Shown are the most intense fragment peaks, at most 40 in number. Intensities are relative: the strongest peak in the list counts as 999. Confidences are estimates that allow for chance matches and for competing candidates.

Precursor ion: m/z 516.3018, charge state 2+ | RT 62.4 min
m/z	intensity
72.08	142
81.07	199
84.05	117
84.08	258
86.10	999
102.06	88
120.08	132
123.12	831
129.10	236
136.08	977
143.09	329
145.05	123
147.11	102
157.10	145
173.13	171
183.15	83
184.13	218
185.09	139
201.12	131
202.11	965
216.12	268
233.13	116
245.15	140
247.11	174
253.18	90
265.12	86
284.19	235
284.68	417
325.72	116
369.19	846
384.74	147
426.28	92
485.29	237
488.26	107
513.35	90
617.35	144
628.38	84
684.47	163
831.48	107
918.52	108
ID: ISTLIDELK (99%)
Matched intensity: 24% | Backbone bonds with an ion: 4 of 8 | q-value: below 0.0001 | Source protein: Large ribosomal subunit protein bL12c (rpl12, D1J716) | Organism: Ectocarpus siliculosus
Ion assignments:
72.08	142	none
81.07	199	none
84.05	117	immonium E-H2O
84.08	258	immonium K-NH3
86.10	999	immonium L/I
102.06	88	immonium E
120.08	132	none
123.12	831	none
129.10	236	y1-H2O
136.08	977	none
143.09	329	none
145.05	123	none
147.11	102	y1
157.10	145	none
173.13	171	a2
183.15	83	none
184.13	218	none
185.09	139	none
201.12	131	b2
202.11	965	none
216.12	268	none
233.13	116	none
245.15	140	none
247.11	174	none
253.18	90	none
265.12	86	none
284.19	235	none
284.68	417	none
325.72	116	none
369.19	846	none
384.74	147	none
426.28	92	none
485.29	237	none
488.26	107	none
513.35	90	none
617.35	144	y5
628.38	84	none
684.47	163	none
831.48	107	y7
918.52	108	y8

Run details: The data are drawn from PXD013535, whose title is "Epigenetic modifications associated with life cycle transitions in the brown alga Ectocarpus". Organism: Ectocarpus siliculosus. Conditions of this sample: strain: Ec32; material: histones from isolated nuclei; extract: acid-extracted histones, SDS-PAGE gel band, protease digest. Proteins were subjected to digestion with trypsin. Instrument used: Q Exactive HF-X. Fragmentation used: HCD.